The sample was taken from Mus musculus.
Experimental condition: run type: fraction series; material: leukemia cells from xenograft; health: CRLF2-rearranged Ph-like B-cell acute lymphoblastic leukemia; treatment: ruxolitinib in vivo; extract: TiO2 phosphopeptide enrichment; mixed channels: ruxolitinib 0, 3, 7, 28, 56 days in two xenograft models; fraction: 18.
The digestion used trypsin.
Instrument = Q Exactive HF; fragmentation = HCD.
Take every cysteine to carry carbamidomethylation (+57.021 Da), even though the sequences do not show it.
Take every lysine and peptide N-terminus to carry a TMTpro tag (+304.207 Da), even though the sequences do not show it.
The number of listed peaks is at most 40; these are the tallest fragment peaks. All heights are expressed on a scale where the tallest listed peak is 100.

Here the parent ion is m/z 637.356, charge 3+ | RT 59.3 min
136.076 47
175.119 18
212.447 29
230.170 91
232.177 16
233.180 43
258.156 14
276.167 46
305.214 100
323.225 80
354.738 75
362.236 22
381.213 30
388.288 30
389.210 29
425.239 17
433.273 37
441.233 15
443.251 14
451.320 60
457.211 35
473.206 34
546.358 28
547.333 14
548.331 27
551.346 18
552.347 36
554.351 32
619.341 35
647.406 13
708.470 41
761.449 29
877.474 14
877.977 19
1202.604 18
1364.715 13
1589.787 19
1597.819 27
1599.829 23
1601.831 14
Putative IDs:
- GALTGGYYDTRK (confidence 0.90)
Formula: C73[13C]14H138N18[15N]4O25; Theoretical neutral mass: 1909.0555 Da; Protein: Structural maintenance of chromosomes protein 3 (Smc3, Q9CW03); Measured neutral mass: 1909.046 Da; Order not fixed by the main ion series: Y7-D9, T10-R11
Peaks accounted for: 451.320: y1; 708.470: y3; 354.738: y3++; 1364.715: y9; 362.236: b1; 433.273: b2; 546.358: b3; 647.406: b4; 761.449: b6; 1202.604: b9; 136.076: imm(Y); 305.214: tag ion